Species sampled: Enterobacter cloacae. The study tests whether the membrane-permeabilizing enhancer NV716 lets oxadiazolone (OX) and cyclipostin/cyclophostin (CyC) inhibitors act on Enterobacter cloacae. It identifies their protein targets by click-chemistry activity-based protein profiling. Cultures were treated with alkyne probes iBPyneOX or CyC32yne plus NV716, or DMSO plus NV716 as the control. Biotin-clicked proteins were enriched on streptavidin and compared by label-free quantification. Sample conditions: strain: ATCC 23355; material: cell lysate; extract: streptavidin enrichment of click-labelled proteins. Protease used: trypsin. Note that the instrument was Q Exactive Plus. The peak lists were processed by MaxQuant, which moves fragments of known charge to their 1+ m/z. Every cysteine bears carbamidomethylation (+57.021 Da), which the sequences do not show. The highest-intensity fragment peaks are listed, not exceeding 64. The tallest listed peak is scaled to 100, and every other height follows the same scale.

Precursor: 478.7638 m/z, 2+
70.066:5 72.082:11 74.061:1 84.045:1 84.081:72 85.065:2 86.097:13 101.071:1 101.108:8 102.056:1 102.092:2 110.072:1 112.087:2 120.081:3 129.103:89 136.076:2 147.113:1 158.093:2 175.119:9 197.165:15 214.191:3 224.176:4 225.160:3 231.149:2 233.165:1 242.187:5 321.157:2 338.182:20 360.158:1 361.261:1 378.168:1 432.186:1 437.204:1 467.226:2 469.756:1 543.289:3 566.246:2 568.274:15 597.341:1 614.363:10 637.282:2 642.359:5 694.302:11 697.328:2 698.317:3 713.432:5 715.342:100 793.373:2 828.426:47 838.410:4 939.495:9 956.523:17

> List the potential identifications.
KIFTEYR (confidence 0.99)

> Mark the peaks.
  74.061 immonium T
  84.045 immonium E-18
  84.081 immonium K-17
  86.097 immonium L/I
  101.108 a1
  102.056 immonium E
  112.087 immonium R-17
  120.081 immonium F
  136.076 immonium Y
  158.093 y1-17
  175.119 y1
  214.191 a2
  224.176 b2-18
  225.160 b2-17
  242.187 b2
  321.157 y2-17
  338.182 y2
  360.158 FTE-18 internal
  361.261 a3
  378.168 FTE internal
  467.226 y3
  469.756 p-18(2+)
  568.274 y4
  697.328 y5-18
  698.317 y5-17
  715.342 y5
  828.426 y6
  956.523 p

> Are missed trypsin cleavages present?
Yes, 1; the enzyme did not cut after K1.

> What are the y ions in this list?
y1, y2, y3, y4, y5 and y6.